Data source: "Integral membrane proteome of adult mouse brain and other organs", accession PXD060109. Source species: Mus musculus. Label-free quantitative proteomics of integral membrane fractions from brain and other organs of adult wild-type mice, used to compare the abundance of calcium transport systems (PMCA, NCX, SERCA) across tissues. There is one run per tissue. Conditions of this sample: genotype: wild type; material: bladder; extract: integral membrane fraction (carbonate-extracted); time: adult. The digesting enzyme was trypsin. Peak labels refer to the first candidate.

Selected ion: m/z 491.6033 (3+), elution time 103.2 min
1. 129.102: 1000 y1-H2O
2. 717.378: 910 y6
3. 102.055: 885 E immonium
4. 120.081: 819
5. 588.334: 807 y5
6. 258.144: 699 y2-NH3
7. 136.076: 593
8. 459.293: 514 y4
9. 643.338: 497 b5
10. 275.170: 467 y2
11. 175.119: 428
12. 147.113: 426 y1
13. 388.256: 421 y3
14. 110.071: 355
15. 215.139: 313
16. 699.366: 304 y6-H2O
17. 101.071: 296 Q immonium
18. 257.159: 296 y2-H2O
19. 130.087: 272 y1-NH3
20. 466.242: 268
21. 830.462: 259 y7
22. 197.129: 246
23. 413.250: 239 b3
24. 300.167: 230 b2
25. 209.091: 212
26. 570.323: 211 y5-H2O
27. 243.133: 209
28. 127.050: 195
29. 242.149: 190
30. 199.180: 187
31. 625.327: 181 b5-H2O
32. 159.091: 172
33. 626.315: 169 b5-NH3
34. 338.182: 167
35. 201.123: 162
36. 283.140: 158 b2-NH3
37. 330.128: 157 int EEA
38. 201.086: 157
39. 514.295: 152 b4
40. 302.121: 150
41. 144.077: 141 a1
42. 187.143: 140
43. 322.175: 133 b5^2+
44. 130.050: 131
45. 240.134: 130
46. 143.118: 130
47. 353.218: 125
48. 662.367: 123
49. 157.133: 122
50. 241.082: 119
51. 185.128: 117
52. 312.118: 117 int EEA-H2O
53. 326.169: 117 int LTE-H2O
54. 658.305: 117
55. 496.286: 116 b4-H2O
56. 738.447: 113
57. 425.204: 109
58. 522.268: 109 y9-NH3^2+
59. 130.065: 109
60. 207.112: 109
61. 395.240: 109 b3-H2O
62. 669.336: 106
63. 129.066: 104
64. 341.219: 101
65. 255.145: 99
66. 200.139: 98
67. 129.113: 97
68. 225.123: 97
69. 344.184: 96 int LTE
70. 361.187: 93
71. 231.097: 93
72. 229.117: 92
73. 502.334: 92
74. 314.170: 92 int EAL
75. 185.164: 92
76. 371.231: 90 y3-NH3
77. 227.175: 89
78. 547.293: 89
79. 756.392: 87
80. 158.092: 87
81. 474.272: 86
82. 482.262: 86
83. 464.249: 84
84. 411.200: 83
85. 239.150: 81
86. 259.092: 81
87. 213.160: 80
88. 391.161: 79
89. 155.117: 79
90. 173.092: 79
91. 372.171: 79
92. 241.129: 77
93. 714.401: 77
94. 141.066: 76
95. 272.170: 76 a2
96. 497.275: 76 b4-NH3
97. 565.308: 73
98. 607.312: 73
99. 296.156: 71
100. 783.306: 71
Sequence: [+57.0215]-NKLTELEEALQK
Reliability: possible
Close rivals: NK[+57.0215]LTELEEALQK (unlikely)
The peaks do not settle the modification site.
Precursor neutral mass: 1471.788 Da